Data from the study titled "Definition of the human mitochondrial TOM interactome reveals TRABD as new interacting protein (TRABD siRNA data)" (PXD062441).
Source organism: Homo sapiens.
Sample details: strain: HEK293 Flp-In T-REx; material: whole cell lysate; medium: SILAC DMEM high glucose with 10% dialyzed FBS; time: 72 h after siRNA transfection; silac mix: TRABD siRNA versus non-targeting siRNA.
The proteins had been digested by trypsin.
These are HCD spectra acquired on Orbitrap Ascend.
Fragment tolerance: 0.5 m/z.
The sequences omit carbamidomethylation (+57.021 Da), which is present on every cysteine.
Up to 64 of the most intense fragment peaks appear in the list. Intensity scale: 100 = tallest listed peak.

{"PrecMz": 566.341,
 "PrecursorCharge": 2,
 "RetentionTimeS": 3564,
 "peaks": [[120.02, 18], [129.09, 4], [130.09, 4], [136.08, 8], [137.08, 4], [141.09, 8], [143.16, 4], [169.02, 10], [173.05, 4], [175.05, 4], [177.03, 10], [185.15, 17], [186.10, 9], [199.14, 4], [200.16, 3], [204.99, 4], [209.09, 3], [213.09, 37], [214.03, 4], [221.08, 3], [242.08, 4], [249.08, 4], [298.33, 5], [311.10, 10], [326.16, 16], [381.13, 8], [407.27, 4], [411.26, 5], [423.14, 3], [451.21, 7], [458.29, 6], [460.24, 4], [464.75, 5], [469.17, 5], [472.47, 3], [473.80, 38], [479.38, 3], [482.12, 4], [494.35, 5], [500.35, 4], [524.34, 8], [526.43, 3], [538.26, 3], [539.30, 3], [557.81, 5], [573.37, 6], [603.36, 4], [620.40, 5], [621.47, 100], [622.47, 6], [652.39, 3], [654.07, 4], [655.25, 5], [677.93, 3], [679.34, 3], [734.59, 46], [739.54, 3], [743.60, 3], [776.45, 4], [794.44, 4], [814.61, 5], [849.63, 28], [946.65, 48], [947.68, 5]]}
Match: ANPDLPILIR[Label:13C(6)15N(4)] [firm]
Theoretical neutral mass: 1130.6687 Da; Intensity explained: 56%; Backbone bonds with an ion: 8 of 9; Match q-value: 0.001; Source protein: NADH dehydrogenase [ubiquinone] 1 alpha subcomplex subunit 2 (NDUFA2, O43678); Residues: 47-56; Neutral mass: 1130.667 Da
Identified fragments:
185.15  y1+
298.33  y2+
411.26  y3+
524.34  y4+
621.47  y5+
311.10  y5++
734.59  y6+
849.63  y7+
946.65  y8+
473.80  y8++
186.10  b2+
169.02  b2-NH3+
381.13  b4-NH3+
494.35  b5-NH3+
622.47  y5+ M+1